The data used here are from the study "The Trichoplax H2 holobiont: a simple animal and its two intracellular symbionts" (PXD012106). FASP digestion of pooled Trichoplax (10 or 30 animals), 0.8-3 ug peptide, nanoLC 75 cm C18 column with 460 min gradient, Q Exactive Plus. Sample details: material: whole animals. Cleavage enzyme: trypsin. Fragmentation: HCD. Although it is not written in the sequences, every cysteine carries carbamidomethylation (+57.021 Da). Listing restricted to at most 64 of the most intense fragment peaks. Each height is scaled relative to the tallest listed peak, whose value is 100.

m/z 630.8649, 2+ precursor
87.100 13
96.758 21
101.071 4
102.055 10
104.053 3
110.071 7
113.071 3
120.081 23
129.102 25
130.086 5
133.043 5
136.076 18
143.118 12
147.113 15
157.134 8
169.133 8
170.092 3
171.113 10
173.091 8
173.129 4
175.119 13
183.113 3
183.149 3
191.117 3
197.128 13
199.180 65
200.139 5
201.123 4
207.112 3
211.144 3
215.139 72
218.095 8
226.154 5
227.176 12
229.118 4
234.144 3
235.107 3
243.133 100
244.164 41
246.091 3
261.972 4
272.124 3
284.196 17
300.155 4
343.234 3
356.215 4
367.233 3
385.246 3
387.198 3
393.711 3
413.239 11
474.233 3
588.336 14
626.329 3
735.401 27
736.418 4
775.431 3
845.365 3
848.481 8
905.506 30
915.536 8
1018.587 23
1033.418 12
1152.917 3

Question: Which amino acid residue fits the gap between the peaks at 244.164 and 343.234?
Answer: With a residue mass of 99.068, valine (V) matches the gap of 99.070.

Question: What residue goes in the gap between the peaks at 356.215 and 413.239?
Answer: The distance between the peaks is 57.024, which fits the residue mass of glycine (G), 57.021.

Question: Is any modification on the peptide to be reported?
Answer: No, nothing to report.

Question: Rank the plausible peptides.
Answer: IEIGLFGSTVPK, secure, 99%

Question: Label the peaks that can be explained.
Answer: Imm-E at 102.055 | Imm-F at 120.081 | y1-H2O+ at 129.102 | y1-NH3+ at 130.086 | int. IG-CO at 143.118 | y1+ at 147.113 | int. VP-CO at 169.133 | int. IG at 171.113 | int. TV-CO at 173.129 | int. TV-H2O at 183.113 | int. VP at 197.128 | int. TV at 201.123 | a2+ at 215.139 | y2-H2O+ at 226.154 | b2+ at 243.133 | y2+ at 244.164 | int. IGL at 284.196 | int. EIG at 300.155 | y3+ at 343.234 | b3+ at 356.215 | a4+ at 385.246 | b4+ at 413.239 | y6+ at 588.336 | y7+ at 735.401 | y8+ at 848.481 | y9+ at 905.506 | y10+ at 1018.587

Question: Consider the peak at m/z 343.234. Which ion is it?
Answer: Ion y3+ is the peak at m/z 343.234: the last 3 residues (VPK), charge 1+.

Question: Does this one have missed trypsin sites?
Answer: None were missed.

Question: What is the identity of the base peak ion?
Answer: The ion b2+ accounts for m/z 243.133: the first 2 residues (IE), charge 1+.

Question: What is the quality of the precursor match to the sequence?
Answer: The m/z calculates to 630.8635, so the error is +2.1 ppm.